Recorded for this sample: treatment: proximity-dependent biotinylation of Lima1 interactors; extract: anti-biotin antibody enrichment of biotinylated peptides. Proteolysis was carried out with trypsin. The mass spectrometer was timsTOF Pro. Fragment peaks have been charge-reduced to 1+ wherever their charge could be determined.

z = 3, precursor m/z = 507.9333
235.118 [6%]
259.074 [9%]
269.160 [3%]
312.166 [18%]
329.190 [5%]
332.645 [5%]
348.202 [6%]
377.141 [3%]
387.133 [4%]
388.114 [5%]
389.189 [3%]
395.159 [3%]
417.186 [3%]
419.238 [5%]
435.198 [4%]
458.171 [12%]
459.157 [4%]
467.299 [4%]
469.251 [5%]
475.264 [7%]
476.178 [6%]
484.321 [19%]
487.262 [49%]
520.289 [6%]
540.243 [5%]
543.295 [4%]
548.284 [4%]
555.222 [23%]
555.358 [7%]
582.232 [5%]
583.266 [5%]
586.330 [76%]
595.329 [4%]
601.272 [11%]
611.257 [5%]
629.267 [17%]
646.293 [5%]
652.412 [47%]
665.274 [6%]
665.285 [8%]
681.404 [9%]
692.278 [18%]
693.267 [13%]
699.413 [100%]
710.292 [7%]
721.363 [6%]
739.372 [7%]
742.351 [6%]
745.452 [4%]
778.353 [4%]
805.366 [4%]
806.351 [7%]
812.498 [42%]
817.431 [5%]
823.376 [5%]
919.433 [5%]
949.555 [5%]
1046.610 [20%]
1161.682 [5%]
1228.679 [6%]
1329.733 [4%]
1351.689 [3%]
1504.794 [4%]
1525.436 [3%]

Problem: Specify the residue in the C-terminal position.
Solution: R, arginine.

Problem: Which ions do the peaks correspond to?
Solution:
mz,ion
699.413,y7
586.330,y6
487.262,y5
812.498,y8
555.222,b5-H2O
1046.610,y10
312.166,y3-NH3
692.278,b6-H2O
693.267,b6-NH3
458.171,b4-H2O
259.074,b2-NH3
681.404,y7-H2O
710.292,b6
806.351,b7-NH3
476.178,b4
1228.679,y12-H2O
348.202,int(PHI)
235.118,int(PH)
646.293,b6-CH4SO
919.433,b8-NH3
949.555,y9
419.238,int(APHI)
388.114,b3-NH3
823.376,b7
469.251,y5-H2O
329.190,y3
435.198,int(EAPH)
459.157,b4-NH3
1329.733,y13-CH4SO
805.366,b7-H2O
387.133,b3-H2O

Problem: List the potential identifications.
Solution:
  QM[Oxidation]EAPHIIVGTPGR, confident, 99%

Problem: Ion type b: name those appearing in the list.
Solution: b4, b6 and b7.